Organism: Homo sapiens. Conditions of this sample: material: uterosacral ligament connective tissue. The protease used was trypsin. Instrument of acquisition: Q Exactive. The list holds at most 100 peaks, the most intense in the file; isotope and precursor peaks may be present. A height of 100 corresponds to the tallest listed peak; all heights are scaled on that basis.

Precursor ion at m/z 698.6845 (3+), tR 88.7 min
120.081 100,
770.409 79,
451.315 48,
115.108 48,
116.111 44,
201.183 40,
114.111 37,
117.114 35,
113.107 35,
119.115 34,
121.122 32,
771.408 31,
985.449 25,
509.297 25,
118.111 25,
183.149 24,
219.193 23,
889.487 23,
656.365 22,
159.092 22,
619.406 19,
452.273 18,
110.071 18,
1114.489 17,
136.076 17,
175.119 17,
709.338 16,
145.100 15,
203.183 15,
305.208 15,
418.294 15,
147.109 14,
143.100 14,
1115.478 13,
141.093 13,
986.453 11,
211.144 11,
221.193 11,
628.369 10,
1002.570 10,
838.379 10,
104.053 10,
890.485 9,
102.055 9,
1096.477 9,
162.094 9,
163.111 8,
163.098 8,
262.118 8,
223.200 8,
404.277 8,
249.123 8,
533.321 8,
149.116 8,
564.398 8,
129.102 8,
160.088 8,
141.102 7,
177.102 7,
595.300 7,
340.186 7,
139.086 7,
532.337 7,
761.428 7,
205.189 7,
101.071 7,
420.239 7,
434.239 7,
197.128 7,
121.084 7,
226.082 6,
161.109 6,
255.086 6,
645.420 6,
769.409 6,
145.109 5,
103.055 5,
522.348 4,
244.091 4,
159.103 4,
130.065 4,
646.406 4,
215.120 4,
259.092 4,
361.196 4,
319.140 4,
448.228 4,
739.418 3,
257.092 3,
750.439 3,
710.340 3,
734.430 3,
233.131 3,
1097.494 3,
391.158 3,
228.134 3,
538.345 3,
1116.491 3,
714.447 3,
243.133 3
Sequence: [+304.2054]-FGFNPLEFENFSWR
Certainty: 0.99
Modified residues: an iTRAQ 8-plex tag on the N-terminus | Chemical formula: C94[13C]7H136N23[15N]O25 | Theoretical neutral mass: 2093.0314 Da | Mass error: +0.1 ppm | Share of listed intensity explained: 47% | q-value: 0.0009 | Taxon: Homo sapiens | Observed mass: 2093.032 Da
What each peak is:
175.119	y1 +R
361.196	y2 +W
448.228	y3 +S
595.300	y4 +F
709.338	y5 +N
838.379	y6 +E
985.449	y7 +F
1114.489	y8 +E
452.273	b1 +[+304.2054]-F
509.297	b2 +G
656.365	b3 +F
770.409	b4 +N
1096.477	y8-H2O
628.369	a3
319.140	int(GFN)
340.186	int(PLE)
391.158	int(FEN)
102.055	immonium E
159.092	immonium W
305.208	whole tag
113.107	tag reporter
114.111	tag reporter
115.108	tag reporter
116.111	tag reporter
117.114	tag reporter
118.111	tag reporter
119.115	tag reporter
121.122	tag reporter
710.340	y5+i
771.408	b4+i
986.453	y7+i